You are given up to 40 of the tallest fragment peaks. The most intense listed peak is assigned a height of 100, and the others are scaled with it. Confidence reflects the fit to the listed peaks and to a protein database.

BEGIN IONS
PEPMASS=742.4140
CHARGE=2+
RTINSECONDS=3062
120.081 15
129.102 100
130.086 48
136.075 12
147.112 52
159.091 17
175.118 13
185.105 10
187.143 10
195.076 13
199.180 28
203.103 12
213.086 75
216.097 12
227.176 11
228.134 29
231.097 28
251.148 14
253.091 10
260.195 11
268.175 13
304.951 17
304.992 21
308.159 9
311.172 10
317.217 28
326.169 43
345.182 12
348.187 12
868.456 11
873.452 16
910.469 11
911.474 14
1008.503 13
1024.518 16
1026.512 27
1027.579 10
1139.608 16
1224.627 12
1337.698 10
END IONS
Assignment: KRPEEVELWGLK (90%)
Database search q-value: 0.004
Source protein: Kunitz-type protease inhibitor 1 (Spint1, Q9R097)
Taxon: Mus musculus
Neutral mass: 1482.813 Da
Order taken from the database: K1-E7, L8-W9
Assigned peaks:
129.102 → y(1)-H2O
147.112 → y(1)
130.086 → y(1)-NH3
317.217 → y(3)
159.091 → immonium W
268.175 → b(2)-NH3
1224.627 → b(10)
260.195 → y(2)
868.456 → b(7)
1337.698 → b(11)

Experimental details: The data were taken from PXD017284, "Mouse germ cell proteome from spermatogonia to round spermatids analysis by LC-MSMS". The sample comes from Mus musculus. Recorded for this sample: material: male germ cells; fraction: fraction 3. Protease used: trypsin. Acquisition details: instrument Q Exactive HF, fragmentation HCD.